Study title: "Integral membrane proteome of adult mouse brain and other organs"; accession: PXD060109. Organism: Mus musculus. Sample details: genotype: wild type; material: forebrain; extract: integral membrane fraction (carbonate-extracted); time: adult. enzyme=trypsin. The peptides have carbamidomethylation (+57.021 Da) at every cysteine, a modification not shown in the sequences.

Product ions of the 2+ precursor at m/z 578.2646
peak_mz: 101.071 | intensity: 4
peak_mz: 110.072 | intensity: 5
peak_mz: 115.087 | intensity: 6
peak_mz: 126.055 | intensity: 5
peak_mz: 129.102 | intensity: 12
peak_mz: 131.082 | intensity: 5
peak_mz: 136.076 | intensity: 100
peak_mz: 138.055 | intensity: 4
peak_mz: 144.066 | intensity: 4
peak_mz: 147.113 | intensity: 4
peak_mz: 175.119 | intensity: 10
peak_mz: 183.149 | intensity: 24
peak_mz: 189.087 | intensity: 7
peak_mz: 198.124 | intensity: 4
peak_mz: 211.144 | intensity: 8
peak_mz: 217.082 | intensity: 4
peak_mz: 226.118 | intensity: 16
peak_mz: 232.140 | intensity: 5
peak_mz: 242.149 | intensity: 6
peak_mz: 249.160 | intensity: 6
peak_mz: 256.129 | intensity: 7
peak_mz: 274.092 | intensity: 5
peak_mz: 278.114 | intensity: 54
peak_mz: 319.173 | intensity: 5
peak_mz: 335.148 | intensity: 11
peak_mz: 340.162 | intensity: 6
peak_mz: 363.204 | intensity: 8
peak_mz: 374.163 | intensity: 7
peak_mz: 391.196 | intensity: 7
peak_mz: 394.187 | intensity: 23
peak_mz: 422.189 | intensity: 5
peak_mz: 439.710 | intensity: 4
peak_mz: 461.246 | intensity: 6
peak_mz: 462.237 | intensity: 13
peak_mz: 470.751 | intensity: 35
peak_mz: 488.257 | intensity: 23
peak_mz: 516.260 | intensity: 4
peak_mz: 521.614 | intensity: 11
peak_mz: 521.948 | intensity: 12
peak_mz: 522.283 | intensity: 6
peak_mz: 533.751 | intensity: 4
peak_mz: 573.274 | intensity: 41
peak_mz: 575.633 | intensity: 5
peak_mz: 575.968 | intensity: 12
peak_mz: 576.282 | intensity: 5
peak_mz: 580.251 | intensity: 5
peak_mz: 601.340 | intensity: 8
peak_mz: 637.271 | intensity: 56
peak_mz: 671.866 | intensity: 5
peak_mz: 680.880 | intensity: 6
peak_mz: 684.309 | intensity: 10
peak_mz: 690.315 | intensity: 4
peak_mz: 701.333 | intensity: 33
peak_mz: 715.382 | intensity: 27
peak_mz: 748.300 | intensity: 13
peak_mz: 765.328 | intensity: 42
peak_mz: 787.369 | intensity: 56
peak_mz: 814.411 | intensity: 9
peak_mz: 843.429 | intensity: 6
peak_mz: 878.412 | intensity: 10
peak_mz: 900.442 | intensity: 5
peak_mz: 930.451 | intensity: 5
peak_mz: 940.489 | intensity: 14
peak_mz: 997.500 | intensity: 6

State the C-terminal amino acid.
R, that is, arginine.

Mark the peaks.
mz,ion
175.119,y1 +R
232.140,y2 +G
319.173,y3 +S
580.251,y5 +NM[+15.9949]
637.271,y6 +G
765.328,y7 +Q
878.412,y8 +L
439.710,y8++
278.114,b3 +GGY
391.196,b4 +L
576.282,b6 +QG
690.315,b7 +N
573.274,y6-CH4SO
701.333,y7-CH4SO
748.300,y7-NH3
374.163,y7-H2O++
814.411,y8-CH4SO
363.204,a4
462.237,internal GYLQ
101.071,Imm-Q
136.076,Imm-Y

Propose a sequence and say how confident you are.
GGYLQGNM[+15.9949]SGR (confidence 0.99)
Another precursor seems to contribute: SEPQNLGGAAGR, charge 2, m/z 578.79; its peaks: b2 217.082, y6 488.257, y7 601.340, y8 715.382, y10 940.489